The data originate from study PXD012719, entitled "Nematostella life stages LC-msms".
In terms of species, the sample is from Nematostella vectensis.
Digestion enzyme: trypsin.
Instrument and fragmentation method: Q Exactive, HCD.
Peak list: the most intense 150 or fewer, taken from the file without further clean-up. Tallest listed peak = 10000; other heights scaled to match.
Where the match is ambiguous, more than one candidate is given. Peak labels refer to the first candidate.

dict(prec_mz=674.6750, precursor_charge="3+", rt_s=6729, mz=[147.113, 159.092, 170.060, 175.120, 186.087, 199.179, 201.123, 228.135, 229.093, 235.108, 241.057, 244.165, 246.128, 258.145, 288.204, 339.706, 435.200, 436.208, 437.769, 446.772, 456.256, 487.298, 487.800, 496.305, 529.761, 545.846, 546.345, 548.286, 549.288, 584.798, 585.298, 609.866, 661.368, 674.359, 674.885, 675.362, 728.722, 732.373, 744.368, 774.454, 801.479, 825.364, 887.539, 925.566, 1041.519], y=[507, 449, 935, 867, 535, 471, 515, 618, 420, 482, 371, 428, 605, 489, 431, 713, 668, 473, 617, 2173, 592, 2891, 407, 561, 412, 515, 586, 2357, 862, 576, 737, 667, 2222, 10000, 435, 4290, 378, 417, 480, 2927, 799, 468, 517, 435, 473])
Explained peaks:
- 147.11: y1
- 229.09: b2
- 258.15: y2-NH3
- 435.20: y3
- 456.26: b4
- 548.29: y4
- 549.29: y4+i
- 585.30: b5
- 661.37: y5
- 732.37: b6
- 774.45: y6
- 887.54: y7
Interpretation: [Carbamyl]-GQKVEFQDC[Carbamidomethyl]LLLLC[Carbamidomethyl]QK
Est. probability: 0.85
Mods: carbamylation on the N-terminus, carbamidomethylation on C9 and carbamidomethylation on C14 | Calculated mass: 2021.0074 Da | Explained intensity: 27% | Bond coverage: 10 of 15 | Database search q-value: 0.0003 | From protein: Heat shock protein 60 (NEMVEDRAFT_v1g178049, A7RHS7) | Location: 244-259 | Organism: Nematostella vectensis | Measured neutral mass: 2021.003 Da | Order not fixed by the main ion series: G1-Q2, K3-V4, Q7-C9, C14-Q15